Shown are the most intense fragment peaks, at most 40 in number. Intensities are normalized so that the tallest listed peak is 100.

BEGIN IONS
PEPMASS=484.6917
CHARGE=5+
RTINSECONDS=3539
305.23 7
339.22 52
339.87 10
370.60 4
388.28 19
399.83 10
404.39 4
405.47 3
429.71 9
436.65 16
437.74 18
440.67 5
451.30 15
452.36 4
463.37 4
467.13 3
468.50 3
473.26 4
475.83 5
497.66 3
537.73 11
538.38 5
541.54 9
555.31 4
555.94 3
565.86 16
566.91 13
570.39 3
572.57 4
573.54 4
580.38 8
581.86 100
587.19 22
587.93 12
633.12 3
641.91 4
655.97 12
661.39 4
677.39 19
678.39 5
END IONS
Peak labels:
- y3++, 339.22
- b4++, 399.83
- b1, 404.39
- b8+++, 437.74
- y1, 451.30
- y1 isotope, 452.36
- b6++, 537.73
- y8+++, 541.54
- y2, 580.38
- b9+++, 581.86
- b7++ or y9+++, 587.19
- b8++, 655.97
- b3, 661.39
- y3, 677.39
- y3 isotope, 678.39
Match: (+304.21)-VQEHYLVHK(+304.21)PEK(+304.21)
Probability correct: 99%
Not ruled out: -
Mods: a TMTpro tag on the N-terminus, a TMTpro tag on K9 and a TMTpro tag on K12
Chemical formula: C93[13C]21H182N22[15N]6O28
Calculated monoisotopic mass: 2418.4205 Da
Backbone bonds with an ion: 8 of 11
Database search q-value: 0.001
Measured neutral mass: 2418.422 Da

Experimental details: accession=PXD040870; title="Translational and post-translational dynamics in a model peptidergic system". This one is from Rattus norvegicus. Conditions of this sample: strain: Sprague Dawley; material: supraoptic nucleus (neuronal cell bodies); group: treatments mixed within TMT plex: control and 48 h water deprivation; fraction: 13. Digestion: trypsin. Mass spectrometer Orbitrap Fusion Lumos, fragmentation CID. The fragment scans are low resolution (about ±0.5 m/z).